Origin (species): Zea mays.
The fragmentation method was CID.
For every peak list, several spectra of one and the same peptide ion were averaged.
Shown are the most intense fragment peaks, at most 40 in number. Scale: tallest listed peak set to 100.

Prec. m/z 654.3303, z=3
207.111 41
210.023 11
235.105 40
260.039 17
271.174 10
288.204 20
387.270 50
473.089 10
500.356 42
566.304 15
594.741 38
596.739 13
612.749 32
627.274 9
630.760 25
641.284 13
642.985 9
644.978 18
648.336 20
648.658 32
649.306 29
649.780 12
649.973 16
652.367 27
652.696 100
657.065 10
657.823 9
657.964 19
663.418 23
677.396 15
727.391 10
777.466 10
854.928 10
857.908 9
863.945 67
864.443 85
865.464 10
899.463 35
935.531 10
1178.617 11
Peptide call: YAGSEFKGADGTNYIVLR (prob. 99%)
Elemental formula: C88H133N23O28
Bonds covered: 10 of 17
Order not shown by the fragments: G3-E5, F6-K7, G8-D10, G11-T12, L17-R18
Peak assignments:
mz,ion
207.111,a(2)
235.105,b(2)
271.174,y(2)-NH3
288.204,y(2)
387.270,y(3)
500.356,y(4)
641.284,b(13)-NH3^2
648.336,precursor-H2O^3
648.658,precursor-NH3^3
649.780,b(13)^2
663.418,y(5)
727.391,y(13)^2
777.466,y(6)
854.928,y(16)-H2O^2
863.945,y(16)^2
864.443,y(16)^2 M+1
899.463,y(17)^2
935.531,y(8)
1178.617,y(11)